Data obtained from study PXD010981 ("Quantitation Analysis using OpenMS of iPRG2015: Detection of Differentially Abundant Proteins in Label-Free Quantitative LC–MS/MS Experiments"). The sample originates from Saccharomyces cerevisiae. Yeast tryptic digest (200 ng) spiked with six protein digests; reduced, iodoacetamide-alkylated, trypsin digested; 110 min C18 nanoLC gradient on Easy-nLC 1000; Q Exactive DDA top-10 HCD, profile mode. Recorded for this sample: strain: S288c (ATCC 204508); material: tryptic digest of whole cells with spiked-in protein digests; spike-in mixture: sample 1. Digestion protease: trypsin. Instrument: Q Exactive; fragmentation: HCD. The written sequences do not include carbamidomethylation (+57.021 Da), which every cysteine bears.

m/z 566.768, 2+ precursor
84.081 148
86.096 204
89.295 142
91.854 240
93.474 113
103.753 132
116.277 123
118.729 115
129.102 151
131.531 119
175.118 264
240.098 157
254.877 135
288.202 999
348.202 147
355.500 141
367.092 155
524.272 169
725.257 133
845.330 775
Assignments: 288.202: y2, 845.330: b7, 175.118: y1, 86.096: imm. L/I
Top hit: RNESNEDIR, fairly high, 90%
Theoretical neutral mass: 1131.5269 Da
Source protein: ADP-ribosylation factor guanine nucleotide-exchange factor SEC7 (SEC7, P11075)
Residues: 1801-1809
Observed mass: 1131.521 Da
Order not fixed by the main ion series: R1-D7